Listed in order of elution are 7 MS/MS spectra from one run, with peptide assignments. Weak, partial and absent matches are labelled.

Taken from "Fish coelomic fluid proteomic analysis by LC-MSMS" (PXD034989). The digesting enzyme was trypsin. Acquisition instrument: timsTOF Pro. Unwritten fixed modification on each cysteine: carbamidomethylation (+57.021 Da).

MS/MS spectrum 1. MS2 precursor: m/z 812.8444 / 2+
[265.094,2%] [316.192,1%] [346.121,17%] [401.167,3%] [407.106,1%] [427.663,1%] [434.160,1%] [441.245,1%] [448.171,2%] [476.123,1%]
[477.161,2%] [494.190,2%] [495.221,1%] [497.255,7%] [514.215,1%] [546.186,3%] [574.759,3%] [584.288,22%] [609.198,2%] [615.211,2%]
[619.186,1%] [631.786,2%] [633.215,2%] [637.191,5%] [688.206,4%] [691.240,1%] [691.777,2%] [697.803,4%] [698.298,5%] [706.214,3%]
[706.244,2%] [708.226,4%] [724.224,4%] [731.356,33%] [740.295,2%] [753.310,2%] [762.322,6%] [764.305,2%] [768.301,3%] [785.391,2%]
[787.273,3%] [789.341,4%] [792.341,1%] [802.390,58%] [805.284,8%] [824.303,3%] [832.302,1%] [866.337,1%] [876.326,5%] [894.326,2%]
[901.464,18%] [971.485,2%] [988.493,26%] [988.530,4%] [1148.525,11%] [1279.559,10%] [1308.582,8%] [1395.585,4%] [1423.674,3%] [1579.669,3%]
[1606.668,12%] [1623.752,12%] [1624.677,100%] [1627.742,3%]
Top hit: TEDMCSVAFSGQHR - 99%
Peak annotations: 497.255: y4; 584.288: y5; 731.356: y6; 802.390: y7; 901.464: y8; 988.493: y9; 1148.525: y10; 574.759: y10^2; 1279.559: y11; 697.803: y12^2; 762.322: y13^2; 346.121: b3; 477.161: b4; 637.191: b5; 724.224: b6; 894.326: b8; 753.310: y13-H2O^2; 619.186: b5-H2O; 706.214: b6-H2O; 805.284: b7-H2O; 876.326: b8-H2O; 609.198: a5; 866.337: a8; 1624.677: precursor; 407.106: DMC internal

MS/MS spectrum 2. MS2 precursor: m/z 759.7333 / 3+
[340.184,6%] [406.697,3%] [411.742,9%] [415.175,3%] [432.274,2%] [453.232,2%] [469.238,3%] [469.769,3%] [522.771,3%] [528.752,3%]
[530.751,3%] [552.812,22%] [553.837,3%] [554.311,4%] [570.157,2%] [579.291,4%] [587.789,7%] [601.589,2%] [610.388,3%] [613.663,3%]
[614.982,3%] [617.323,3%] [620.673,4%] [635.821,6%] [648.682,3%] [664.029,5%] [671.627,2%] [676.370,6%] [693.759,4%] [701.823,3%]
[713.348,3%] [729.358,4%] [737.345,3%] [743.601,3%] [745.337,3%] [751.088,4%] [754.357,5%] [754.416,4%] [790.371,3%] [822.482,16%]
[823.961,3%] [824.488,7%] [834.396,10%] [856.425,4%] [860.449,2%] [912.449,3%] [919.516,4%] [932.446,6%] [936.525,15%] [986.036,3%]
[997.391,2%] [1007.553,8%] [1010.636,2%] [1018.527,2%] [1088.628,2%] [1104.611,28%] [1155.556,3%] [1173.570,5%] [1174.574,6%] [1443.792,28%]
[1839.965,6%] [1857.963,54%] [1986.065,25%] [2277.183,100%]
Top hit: YQKPDTTPLEPANPDRPPIK - 90%
Peak annotations: 822.482: y7; 411.742: y7^2; 936.525: y8; 1007.553: y9; 1104.611: y10; 552.812: y10^2; 1443.792: y13; 1857.963: y17; 1986.065: y18; 834.396: b7; 522.771: b9^2; 1173.570: b10; 635.821: b11^2; 912.449: b16^2; 1839.965: y17-H2O; 1155.556: b10-H2O; 2277.183: precursor; 340.184: PLE internal; 469.238: QKPD internal; 1174.574: b10 iso1

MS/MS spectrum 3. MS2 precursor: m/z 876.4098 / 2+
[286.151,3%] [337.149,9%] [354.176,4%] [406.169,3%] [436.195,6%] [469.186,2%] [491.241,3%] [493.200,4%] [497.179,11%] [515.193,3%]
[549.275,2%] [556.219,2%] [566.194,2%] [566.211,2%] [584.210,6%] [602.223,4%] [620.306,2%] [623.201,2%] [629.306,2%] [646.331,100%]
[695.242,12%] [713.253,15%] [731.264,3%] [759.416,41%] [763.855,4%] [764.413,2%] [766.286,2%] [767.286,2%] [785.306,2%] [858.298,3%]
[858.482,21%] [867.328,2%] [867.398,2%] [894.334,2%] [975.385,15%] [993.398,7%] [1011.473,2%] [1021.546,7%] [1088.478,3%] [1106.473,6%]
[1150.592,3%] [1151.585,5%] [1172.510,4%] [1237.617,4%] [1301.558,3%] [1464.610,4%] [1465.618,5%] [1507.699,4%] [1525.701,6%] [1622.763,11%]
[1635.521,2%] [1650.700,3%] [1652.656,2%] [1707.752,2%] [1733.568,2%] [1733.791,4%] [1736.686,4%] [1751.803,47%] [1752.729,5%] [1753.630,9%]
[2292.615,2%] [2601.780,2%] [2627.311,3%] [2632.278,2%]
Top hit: EPQCSEYVLPICTR - 99%
Peak annotations: 436.195: y3; 549.275: y4; 646.331: y5; 759.416: y6; 858.482: y7; 1021.546: y8; 1150.592: y9; 1237.617: y10; 1525.701: y12; 1622.763: y13; 515.193: b4; 602.223: b5; 731.264: b6; 894.334: b7; 993.398: b8; 1106.473: b9; 629.306: y5-NH3; 1507.699: y12-H2O; 337.149: b3-H2O; 497.179: b4-H2O; 584.210: b5-H2O; 713.253: b6-H2O; 975.385: b8-H2O; 1088.478: b9-H2O; 867.398: precursor-H2O^2; 1751.803: precursor

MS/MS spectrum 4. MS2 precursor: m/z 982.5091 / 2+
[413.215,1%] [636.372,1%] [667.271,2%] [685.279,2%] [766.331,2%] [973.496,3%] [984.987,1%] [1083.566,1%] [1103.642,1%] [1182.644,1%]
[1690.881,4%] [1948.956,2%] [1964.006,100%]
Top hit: CLQETTQPLKEFLTQK - 60%
Peak annotations: 636.372: y5; 1103.642: y9; 1690.881: y14; 973.496: precursor-H2O^2; 1964.006: precursor

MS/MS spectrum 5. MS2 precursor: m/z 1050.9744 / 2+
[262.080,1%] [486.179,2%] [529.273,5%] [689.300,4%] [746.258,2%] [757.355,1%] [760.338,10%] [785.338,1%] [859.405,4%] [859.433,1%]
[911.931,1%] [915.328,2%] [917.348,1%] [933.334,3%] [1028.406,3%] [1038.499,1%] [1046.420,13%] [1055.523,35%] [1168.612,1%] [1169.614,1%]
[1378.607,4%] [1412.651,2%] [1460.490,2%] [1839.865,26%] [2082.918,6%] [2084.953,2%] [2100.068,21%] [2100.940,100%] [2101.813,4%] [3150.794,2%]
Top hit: CTPDGTDWIPVVACPNGNK - 90%
Peak annotations: 529.273: y5; 689.300: y6; 760.338: y7; 859.405: y8; 1055.523: y10; 1168.612: y11; 1839.865: y17; 933.334: b8; 1046.420: b9; 1412.651: b13; 1038.499: y10-NH3; 911.931: y17-NH3^2; 915.328: b8-H2O; 1028.406: b9-H2O; 2100.940: precursor; 486.179: PDGTD internal; 1169.614: y11 iso1

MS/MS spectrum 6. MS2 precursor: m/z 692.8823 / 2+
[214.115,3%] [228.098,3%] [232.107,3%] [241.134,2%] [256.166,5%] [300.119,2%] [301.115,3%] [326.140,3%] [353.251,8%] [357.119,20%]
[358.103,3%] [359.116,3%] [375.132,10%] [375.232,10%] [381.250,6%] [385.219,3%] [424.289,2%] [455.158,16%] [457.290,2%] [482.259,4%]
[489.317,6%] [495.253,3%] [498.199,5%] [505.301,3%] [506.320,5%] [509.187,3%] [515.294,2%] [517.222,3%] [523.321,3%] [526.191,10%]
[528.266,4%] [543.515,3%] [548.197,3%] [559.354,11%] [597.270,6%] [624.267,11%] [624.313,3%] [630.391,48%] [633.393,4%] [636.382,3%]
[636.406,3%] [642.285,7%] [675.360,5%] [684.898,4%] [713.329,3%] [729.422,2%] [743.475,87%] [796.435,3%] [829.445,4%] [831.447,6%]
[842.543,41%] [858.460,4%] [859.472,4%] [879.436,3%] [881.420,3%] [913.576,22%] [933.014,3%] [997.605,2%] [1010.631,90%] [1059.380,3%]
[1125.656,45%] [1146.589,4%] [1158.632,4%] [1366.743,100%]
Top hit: QMDPAVIAAIISR - 99%
Peak annotations: 375.232: y3; 559.354: y5; 630.391: y6; 743.475: y7; 842.543: y8; 913.576: y9; 457.290: y9^2; 1010.631: y10; 1125.656: y11; 375.132: b3; 642.285: b6; 357.119: b3-H2O; 358.103: b3-NH3; 455.158: b4-NH3; 526.191: b5-NH3; 879.436: b9-H2O; 232.107: a2; 256.166: IAA internal; 381.250: PAVI internal; 523.321: PAVIAA internal

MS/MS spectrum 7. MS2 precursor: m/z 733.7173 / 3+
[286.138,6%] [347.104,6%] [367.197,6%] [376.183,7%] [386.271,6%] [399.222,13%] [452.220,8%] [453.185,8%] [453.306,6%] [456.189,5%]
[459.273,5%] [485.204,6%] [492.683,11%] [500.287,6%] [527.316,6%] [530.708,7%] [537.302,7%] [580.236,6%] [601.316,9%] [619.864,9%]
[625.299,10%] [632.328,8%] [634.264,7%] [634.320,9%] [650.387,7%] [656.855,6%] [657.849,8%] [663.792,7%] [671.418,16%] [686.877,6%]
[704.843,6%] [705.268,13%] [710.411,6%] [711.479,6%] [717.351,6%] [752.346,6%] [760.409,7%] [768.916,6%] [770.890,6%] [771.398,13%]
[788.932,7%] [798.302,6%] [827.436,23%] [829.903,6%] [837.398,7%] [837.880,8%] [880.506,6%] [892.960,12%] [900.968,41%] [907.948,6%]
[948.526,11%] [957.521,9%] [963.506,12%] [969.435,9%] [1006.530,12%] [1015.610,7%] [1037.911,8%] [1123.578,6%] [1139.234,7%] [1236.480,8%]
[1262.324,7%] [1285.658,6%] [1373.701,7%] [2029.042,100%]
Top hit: AVDLFLNNDHLFEVLGNLR - 85%
Peak annotations: 671.418: y6; 656.855: y11^2; 770.890: y13^2; 827.436: y14^2; 900.968: y15^2; 957.521: y16^2; 2029.042: y17; 286.138: b3; 399.222: b4; 376.183: DLF internal